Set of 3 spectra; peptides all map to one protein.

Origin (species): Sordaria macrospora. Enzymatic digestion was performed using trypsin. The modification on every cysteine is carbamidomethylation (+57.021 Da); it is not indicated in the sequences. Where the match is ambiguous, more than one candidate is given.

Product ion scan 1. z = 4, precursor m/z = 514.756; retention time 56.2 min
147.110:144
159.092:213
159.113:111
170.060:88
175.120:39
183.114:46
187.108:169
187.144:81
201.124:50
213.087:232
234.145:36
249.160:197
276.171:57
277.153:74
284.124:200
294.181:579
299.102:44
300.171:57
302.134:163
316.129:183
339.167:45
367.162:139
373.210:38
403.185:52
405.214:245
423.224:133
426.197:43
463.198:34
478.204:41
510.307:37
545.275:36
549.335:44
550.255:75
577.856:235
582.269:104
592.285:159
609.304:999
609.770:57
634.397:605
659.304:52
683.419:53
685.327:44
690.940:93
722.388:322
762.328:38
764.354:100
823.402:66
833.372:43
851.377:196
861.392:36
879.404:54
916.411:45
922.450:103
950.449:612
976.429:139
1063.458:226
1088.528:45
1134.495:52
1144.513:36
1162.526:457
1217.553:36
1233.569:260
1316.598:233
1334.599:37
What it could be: {"VSDVFHHGAPDATIWEFK": "99%"}
Assignments: 159.092 -> immonium W, 159.113 -> a2, 187.108 -> b2, 213.087 -> internal PD, 276.171 -> y2-H2O, 277.153 -> y2-NH3, 284.124 -> b3-H2O, 294.181 -> y2, 300.171 -> internal IW, 302.134 -> b3, 316.129 -> internal WE, 403.185 -> internal HHGA, 405.214 -> y3-H2O, 423.224 -> y3, 463.198 -> internal WEF, 609.304 -> y4, 685.327 -> b6, 722.388 -> y5, 861.392 -> b8-H2O, 879.404 -> b8, 922.450 -> a9, 950.449 -> b9, 1144.513 -> b11-H2O, 1162.526 -> b11, 1233.569 -> b12, 1316.598 -> b13-H2O

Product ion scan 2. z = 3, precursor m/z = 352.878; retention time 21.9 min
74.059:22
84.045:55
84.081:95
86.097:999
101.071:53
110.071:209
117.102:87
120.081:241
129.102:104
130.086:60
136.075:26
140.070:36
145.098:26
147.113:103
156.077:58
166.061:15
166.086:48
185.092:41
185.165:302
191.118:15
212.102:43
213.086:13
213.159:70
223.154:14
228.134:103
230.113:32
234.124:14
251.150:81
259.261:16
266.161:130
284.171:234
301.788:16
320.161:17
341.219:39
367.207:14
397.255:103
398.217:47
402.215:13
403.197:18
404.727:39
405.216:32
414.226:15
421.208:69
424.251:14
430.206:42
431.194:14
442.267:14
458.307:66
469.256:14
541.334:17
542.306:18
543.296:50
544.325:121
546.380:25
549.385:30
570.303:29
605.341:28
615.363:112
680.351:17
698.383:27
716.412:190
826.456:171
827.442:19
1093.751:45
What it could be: {"IVQTAFIHK": "99%"}
Assignments: 74.059 -> y1 2+, 84.045 -> immonium Q-NH3, 84.081 -> immonium K-NH3, 86.097 -> immonium L/I, 101.071 -> immonium Q, 110.071 -> immonium H, 120.081 -> immonium F, 129.102 -> y1-H2O, 130.086 -> y1-NH3, 147.113 -> y1, 185.165 -> a2, 212.102 -> internal QT-H2O, 213.159 -> b2, 223.154 -> internal IH-CO, 228.134 -> internal VQ, 230.113 -> internal QT, 251.150 -> internal IH, 266.161 -> y2-H2O, 284.171 -> y2, 320.161 -> internal TAF, 341.219 -> b3, 397.255 -> y3, 398.217 -> internal FIH, 414.226 -> y7-NH3 2+, 424.251 -> b4-H2O, 442.267 -> b4, 469.256 -> internal AFIH, 544.325 -> y4, 615.363 -> y5, 716.412 -> y6, 826.456 -> y7-H2O, 827.442 -> y7-NH3

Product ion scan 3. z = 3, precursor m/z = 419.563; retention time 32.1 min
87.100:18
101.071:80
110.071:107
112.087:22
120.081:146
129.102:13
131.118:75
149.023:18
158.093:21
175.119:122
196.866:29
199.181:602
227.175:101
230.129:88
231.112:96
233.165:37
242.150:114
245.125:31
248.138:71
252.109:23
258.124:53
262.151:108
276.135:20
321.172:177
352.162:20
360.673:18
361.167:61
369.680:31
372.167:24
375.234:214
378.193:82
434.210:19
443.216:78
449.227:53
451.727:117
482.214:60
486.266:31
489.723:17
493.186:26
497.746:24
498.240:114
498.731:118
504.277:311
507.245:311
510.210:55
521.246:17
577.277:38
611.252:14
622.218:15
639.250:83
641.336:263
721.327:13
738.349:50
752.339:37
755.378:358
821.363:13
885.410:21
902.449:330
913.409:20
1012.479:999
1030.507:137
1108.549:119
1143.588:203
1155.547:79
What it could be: {"LLQFNHELSR": "99%"}
Assignments: 101.071 -> immonium Q, 110.071 -> immonium H, 112.087 -> immonium R-NH3, 120.081 -> immonium F, 158.093 -> y1-NH3, 175.119 -> y1, 199.181 -> a2, 227.175 -> b2, 242.150 -> internal LQ, 245.125 -> y2-NH3, 248.138 -> internal QF-CO, 252.109 -> internal NH, 262.151 -> y2, 276.135 -> internal QF, 321.172 -> y5 2+, 369.680 -> y6-NH3 2+, 375.234 -> y3, 378.193 -> y6 2+, 443.216 -> y7-NH3 2+, 451.727 -> y7 2+, 486.266 -> y4-H2O, 504.277 -> y4, 507.245 -> y8-NH3 2+, 641.336 -> y5, 738.349 -> y6-NH3, 755.378 -> y6, 902.449 -> y7, 1030.507 -> y8, 1143.588 -> y9

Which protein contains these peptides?
HSF-type DNA-binding domain-containing protein (SMACR_00003, A0A8S8ZHB2).

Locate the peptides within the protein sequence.
IVQTAFIHK (125-133), VSDVFHHGAPDATIWEFK (192-209), LLQFNHELSR (309-318).

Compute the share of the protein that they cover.
Residues covered: 37; residues in the protein: 609; coverage: 6%.